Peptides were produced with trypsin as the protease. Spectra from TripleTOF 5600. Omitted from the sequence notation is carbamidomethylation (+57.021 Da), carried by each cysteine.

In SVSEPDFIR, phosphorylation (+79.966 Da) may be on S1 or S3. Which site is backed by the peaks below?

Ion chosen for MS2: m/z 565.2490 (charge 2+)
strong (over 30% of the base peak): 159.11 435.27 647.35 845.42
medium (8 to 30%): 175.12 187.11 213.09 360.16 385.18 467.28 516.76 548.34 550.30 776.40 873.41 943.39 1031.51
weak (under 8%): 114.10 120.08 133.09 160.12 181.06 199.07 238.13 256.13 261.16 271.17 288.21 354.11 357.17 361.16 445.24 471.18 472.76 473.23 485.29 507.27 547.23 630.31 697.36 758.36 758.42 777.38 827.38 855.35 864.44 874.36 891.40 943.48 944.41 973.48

Agreement with b2 at 187.11 and y7 at 943.39 is found for S3 but not for S1. The modification lies on S3, hence SVS[Phospho]EPDFIR.

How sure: almost certain, 99%
Peak identities: 175.12 (y1); 288.21 (y2); 435.27 (y3); 550.30 (y4); 647.35 (y5); 776.40 (y6); 943.39 (y7); 187.11 (b2); 354.11 (b3); 845.42 (y7-H3PO4); 256.13 (b3-H3PO4); 159.11 (a2); 213.09 (internal-PD); 261.16 (internal-FI); 120.08 (F immonium)